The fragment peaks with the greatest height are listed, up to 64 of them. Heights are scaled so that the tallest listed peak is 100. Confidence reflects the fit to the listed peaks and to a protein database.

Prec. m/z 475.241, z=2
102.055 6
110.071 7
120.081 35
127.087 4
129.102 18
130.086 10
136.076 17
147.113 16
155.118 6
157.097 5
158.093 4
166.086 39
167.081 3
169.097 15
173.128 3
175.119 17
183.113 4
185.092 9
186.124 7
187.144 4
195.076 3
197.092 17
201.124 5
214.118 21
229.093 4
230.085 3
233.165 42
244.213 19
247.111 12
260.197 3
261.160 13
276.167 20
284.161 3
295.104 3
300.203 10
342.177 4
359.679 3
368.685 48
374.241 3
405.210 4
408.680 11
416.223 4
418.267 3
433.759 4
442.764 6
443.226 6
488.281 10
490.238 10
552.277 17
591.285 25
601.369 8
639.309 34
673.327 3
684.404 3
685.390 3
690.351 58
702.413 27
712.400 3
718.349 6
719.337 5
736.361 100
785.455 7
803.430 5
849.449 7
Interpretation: VNPSFETR (prob. 0.99)
Modified residues: none | Elemental formula: C41H64N12O14 | Calculated mass: 948.4665 Da | Explained intensity: 43% | Bond coverage: 6 of 7 | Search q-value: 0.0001 | Protein match: Coatomer alpha subunit, putative (EHI_088090, A0A8U0WPY0) | Organism: Entamoeba histolytica
Explained peaks:
| m/z | ion |
|---|---|
| 102.055 | imm. E |
| 120.081 | imm. F |
| 157.097 | PS-28 internal |
| 158.093 | y1-17 |
| 167.081 | PS-18 internal |
| 175.119 | y1 |
| 185.092 | PS internal |
| 186.124 | a2 |
| 197.092 | b2-17 |
| 214.118 | b2 |
| 276.167 | y2 |
| 359.679 | y6-18^2+ |
| 368.685 | y6^2+ |
| 405.210 | y3 |
| 552.277 | y4 |
| 639.309 | y5 |
| 718.349 | y6-18 |
| 719.337 | y6-17 |
| 736.361 | y6 |

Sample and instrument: The biological source of the sample is Entamoeba histolytica HM-1:IMSS. Conditions of this sample: strain: HM-1:IMSS; material: trophozoites; genotype: HA-EhRacM overexpression; treatment: DSP crosslinking; medium: BIS medium; extract: anti-HA co-immunoprecipitation eluate. Enzymatic digestion was performed using trypsin. Measured on Orbitrap Fusion Lumos.